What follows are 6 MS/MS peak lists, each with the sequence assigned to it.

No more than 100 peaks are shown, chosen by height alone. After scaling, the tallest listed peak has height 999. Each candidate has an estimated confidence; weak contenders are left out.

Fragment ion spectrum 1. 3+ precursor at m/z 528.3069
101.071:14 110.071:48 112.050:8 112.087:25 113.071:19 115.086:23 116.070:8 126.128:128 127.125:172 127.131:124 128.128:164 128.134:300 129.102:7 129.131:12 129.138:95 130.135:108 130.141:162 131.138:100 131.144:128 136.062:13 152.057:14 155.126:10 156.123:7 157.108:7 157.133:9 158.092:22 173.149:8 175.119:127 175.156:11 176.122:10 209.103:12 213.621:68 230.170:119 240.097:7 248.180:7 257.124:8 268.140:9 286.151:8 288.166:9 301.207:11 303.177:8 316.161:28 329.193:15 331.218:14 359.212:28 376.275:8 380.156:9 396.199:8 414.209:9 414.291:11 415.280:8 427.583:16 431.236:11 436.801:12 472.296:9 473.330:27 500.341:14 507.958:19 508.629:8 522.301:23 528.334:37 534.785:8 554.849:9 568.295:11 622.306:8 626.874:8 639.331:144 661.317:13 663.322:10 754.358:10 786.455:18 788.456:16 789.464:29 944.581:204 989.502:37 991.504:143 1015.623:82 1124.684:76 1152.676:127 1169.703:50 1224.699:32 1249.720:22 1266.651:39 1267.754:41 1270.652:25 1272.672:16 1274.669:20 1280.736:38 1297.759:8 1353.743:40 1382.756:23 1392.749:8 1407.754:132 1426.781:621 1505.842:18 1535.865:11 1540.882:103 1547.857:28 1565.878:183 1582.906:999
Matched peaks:
immonium Q 101.071
immonium H 110.071
immonium R-NH3 112.087
tag reporter 126.128
tag reporter 127.125
tag reporter 127.131
tag reporter 128.128
tag reporter 128.134
tag reporter 129.131
tag reporter 129.138
tag reporter 130.135
tag reporter 130.141
tag reporter 131.138
tag reporter 131.144
y1-H2O 157.108
y1-NH3 158.092
y1 175.119
y1 isotope 176.122
whole tag 230.170
y2-NH3 286.151
y2 303.177
a1 331.218
b1 359.212
y3-NH3 414.209
b3++ 415.280
y3 431.236
b2 472.296
prec-H2O+++ 522.301
y4 568.295
y5-NH3 622.306
y5 639.331
y6 754.358
b4 944.581
b5 1015.623
a6 1124.684
b6 1152.676
y8 1224.699
b7 1280.736
prec 1582.906
Peptide: (tmt)-ELK(tmt)DAHQQR (firm, 99%)
From protein: Serine/threonine-protein kinase MRCK beta (CDC42BPB, Q9Y5S2)
Order taken from the database: none

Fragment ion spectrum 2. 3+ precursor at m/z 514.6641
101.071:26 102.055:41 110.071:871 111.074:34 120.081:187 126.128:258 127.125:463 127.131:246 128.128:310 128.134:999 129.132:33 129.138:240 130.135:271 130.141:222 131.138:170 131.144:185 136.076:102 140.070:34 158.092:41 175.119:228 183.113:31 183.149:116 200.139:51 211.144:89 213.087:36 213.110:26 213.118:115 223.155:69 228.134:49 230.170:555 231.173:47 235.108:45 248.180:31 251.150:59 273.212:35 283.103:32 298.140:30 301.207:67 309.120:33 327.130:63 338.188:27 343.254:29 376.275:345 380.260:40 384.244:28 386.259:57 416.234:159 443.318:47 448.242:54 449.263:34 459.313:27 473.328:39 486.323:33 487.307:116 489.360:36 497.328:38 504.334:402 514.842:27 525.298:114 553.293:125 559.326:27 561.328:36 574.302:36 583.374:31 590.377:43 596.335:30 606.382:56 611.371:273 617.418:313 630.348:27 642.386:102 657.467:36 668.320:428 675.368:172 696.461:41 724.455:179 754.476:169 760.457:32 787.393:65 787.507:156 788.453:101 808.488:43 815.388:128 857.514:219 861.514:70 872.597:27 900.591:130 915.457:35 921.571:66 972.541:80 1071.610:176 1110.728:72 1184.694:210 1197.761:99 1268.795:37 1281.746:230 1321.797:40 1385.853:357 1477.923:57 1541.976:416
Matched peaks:
immonium E 102.055
tag reporter 126.128
tag reporter 127.125
tag reporter 127.131
tag reporter 128.128
tag reporter 128.134
tag reporter 129.132
tag reporter 129.138
tag reporter 130.135
tag reporter 130.141
tag reporter 131.138
tag reporter 131.144
y1-NH3 158.092
y1 175.119
whole tag 230.170
whole tag isotope 231.173
a1 273.212
b1 301.207
b7-H2O++ 590.377
b3 787.507
a4 872.597
b4 900.591
b6 1110.728
b7 1197.761
b8 1268.795
prec 1541.976
Peptide: (tmt)-AK(tmt)ELPLSAVR (good, 90%)
From protein: Inactive tyrosine-protein kinase transmembrane receptor ROR1 (ROR1, Q01973)
Order taken from the database: K2-E3, P5-L6

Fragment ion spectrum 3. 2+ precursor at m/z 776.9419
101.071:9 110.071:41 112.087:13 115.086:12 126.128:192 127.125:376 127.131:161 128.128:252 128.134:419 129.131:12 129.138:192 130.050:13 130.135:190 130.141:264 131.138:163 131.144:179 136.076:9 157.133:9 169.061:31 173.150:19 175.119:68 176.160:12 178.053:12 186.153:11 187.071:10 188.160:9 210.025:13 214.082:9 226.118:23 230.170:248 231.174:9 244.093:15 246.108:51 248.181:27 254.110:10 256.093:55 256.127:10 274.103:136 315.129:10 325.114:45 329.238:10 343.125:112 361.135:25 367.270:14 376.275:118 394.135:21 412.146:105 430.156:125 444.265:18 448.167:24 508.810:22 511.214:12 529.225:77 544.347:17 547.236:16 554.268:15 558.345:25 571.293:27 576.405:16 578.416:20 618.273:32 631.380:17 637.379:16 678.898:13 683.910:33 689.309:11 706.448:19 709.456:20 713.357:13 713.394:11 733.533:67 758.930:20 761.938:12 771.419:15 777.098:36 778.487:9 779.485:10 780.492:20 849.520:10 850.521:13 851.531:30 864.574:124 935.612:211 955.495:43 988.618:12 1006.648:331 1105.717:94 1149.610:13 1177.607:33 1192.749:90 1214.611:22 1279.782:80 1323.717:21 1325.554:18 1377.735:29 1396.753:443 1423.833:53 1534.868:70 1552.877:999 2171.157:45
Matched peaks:
tag reporter 126.128
tag reporter 127.125
tag reporter 127.131
tag reporter 128.128
tag reporter 128.134
tag reporter 129.131
tag reporter 129.138
tag reporter 130.135
tag reporter 130.141
tag reporter 131.138
tag reporter 131.144
b2-H2O 169.061
b2 187.071
whole tag 230.170
whole tag isotope 231.174
a3 246.108
b3-H2O 256.093
b3 274.103
b4-H2O 343.125
b4 361.135
y1 376.275
b5-H2O 430.156
b5 448.167
b6-H2O 529.225
b6 547.236
b7 618.273
internal AAMK(tmt) 631.380
y9++ 683.910
b8 689.309
y2 733.533
y3 864.574
y4 935.612
y5 1006.648
y6 1105.717
a10 1149.610
b10 1177.607
y7 1192.749
y8 1279.782
y10 1423.833
prec 1552.877
Peptide: (ac)-SGSSSVAAMK(tmt)K(tmt) (firm, 99%)
From protein: Guanine nucleotide-binding protein G(I)/G(S)/G(O) subunit gamma-5 (GNG5, P63218)
Order taken from the database: none

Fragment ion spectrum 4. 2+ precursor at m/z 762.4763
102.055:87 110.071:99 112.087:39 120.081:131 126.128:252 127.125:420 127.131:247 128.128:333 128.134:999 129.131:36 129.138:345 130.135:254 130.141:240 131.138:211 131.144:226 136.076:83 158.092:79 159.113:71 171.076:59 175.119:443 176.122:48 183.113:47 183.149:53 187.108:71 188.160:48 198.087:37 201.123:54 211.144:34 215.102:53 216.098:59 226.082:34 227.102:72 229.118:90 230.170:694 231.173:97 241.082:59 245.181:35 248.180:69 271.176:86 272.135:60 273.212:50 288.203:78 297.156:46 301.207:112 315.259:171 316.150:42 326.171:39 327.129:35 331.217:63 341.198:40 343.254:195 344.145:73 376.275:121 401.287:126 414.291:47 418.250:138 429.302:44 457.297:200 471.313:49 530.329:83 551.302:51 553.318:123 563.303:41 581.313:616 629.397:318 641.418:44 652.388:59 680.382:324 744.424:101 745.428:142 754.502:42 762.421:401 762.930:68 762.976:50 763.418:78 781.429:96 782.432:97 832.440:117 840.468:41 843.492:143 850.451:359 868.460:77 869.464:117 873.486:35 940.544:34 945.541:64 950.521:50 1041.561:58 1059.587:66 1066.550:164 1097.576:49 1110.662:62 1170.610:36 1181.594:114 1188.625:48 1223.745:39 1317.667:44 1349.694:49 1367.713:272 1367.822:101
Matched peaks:
immonium R-NH3 112.087
tag reporter 126.128
tag reporter 127.125
tag reporter 127.131
tag reporter 128.128
tag reporter 128.134
tag reporter 129.131
tag reporter 129.138
tag reporter 130.135
tag reporter 130.141
tag reporter 131.138
tag reporter 131.144
y1-NH3 158.092
y1 175.119
y1 isotope 176.122
whole tag 230.170
whole tag isotope 231.173
y2-NH3 271.176
a1 273.212
y2 288.203
b1 301.207
b2 414.291
b3 471.313
b5 641.418
b6 754.502
y11 1110.662
y12 1223.745
Peptide: (tmt)-ALGLGLVSPAQLR (good, 90%)
From protein: ATP synthase mitochondrial F1 complex assembly factor 1 (ATPAF1, Q5TC12)
Order taken from the database: L4-G5, V7-Q11

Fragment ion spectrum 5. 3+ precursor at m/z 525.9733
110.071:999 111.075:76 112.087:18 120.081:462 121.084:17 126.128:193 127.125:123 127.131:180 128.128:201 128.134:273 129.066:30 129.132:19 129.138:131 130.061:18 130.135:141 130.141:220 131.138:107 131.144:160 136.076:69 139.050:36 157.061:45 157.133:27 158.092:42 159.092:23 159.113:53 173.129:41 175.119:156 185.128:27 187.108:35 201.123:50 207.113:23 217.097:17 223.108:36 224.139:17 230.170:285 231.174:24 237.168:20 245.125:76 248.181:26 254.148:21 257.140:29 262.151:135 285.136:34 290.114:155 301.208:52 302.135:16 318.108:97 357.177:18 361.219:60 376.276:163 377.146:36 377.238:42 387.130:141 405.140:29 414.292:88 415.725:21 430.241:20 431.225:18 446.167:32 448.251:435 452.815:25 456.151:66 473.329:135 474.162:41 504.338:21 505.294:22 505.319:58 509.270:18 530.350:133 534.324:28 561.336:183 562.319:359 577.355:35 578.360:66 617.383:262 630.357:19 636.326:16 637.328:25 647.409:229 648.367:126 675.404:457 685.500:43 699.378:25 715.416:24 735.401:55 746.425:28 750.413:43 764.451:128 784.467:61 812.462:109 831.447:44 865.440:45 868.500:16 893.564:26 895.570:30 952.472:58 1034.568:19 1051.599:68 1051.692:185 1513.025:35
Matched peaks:
immonium H 110.071
immonium H isotope 111.075
immonium F 120.081
immonium F isotope 121.084
tag reporter 126.128
tag reporter 127.125
tag reporter 127.131
tag reporter 128.128
tag reporter 128.134
internal AG 129.066
tag reporter 129.132
tag reporter 129.138
tag reporter 130.135
tag reporter 130.141
tag reporter 131.138
tag reporter 131.144
whole tag 230.170
whole tag isotope 231.174
y2++ 237.168
internal HF-CO 257.140
internal HF 285.136
y1 376.276
b1 377.238
y2 473.329
b3 505.294
y3 530.350
a4 534.324
b4 562.319
y4 617.383
a5 647.409
b5 675.404
y5 764.451
a6 784.467
b6 812.462
Peptide: (tmt)-FAGGLHFSGPK(tmt) (firm, 99%)
From protein: Neuroblast differentiation-associated protein AHNAK (AHNAK, Q09666)
Order taken from the database: A2-G3

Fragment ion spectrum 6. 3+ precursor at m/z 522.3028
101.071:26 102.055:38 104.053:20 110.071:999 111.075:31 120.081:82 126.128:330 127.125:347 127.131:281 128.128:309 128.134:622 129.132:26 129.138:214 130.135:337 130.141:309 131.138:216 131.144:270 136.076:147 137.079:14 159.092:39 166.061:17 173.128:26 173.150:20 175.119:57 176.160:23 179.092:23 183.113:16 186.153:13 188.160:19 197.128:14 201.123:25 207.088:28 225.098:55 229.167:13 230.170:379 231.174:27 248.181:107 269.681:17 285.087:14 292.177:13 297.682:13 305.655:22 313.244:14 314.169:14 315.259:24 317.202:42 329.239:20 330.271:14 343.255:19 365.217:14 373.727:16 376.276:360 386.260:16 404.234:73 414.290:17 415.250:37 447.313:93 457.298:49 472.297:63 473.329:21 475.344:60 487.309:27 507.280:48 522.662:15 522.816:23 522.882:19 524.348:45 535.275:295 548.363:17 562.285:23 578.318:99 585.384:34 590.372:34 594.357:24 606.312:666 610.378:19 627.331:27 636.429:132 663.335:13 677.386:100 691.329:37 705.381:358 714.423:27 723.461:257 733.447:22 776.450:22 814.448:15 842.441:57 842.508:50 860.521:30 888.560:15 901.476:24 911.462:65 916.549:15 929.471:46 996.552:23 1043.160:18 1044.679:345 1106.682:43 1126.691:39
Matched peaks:
immonium M 104.053
immonium H 110.071
immonium H isotope 111.075
immonium F 120.081
tag reporter 126.128
tag reporter 127.125
tag reporter 127.131
tag reporter 128.128
tag reporter 128.134
tag reporter 129.132
tag reporter 129.138
tag reporter 130.135
tag reporter 130.141
tag reporter 131.138
tag reporter 131.144
internal SL-CO 173.128
internal SL-H2O 183.113
internal SL 201.123
internal HS-H2O 207.088
internal HS 225.098
whole tag 230.170
whole tag isotope 231.174
b1 317.202
y1 376.276
b2 404.234
a3 507.280
b3 535.275
a4 578.318
b4 606.312
y3 636.429
a5 677.386
b5 705.381
y4 723.461
a6 814.448
b6 842.441
y5-H2O 842.508
y5 860.521
a7 901.476
b7-H2O 911.462
b7 929.471
Peptide: (tmt)-SSMAVHSLFK(tmt) (firm, 99%)
From protein: CD109 antigen (CD109, Q6YHK3)
Order taken from the database: L8-F9

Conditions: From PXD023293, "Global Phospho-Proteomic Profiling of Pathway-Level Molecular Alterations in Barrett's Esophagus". Species sampled: Homo sapiens. Pilot study mapping proteome and phosphoproteome changes in Barrett's esophagus lesions versus paired adjacent normal squamous tissue and biopsies from non-Barrett's patients. Two cohorts of ten biopsies each (discovery, deeply fractionated; validation, shallow) were TMT-multiplexed, with phosphopeptide enrichment. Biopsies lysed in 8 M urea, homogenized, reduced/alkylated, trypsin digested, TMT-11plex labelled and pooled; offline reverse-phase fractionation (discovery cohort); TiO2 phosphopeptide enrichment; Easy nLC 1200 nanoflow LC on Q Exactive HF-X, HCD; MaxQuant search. The digest was prepared with trypsin. Analysis was carried out on Q Exactive HF-X. Note that fragments of known charge are reported as if singly charged.